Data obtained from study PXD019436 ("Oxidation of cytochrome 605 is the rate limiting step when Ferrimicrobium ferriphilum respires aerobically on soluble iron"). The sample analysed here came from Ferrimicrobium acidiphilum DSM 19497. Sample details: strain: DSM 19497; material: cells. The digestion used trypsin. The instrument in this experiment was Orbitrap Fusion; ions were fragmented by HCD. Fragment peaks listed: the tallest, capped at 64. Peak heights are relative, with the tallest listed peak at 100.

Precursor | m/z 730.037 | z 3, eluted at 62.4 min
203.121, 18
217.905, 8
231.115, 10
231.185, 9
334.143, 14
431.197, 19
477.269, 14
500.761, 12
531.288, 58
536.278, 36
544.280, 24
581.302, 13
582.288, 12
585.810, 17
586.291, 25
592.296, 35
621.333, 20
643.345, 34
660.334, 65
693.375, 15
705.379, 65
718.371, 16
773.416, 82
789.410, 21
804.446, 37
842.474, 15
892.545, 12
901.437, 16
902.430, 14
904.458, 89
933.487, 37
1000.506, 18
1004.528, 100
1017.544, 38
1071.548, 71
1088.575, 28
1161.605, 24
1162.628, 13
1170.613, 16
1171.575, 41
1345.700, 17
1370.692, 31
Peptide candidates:
#1 MVEALVEEAQAIMLEGVEAR (99%)
Formula: C93H158N24O32S2
Theoretical neutral mass: 2187.0915 Da
Intensity explained: 52%
Taxon: Ferrimicrobium acidiphilum
Order not shown by the fragments: M1-V2, E3-A4, A9-Q10, G16-R20
Peaks accounted for:
mz,ion
531.288,y5
660.334,y6
773.416,y7
904.458,y8
1017.544,y9
1088.575,y10
231.115,b2
431.197,b4
544.280,b5
643.345,b6
901.437,b8
1171.575,b11
1000.506,y9-NH3
500.761,y9-NH3++
1071.548,y10-NH3
536.278,y10-NH3++
203.121,a2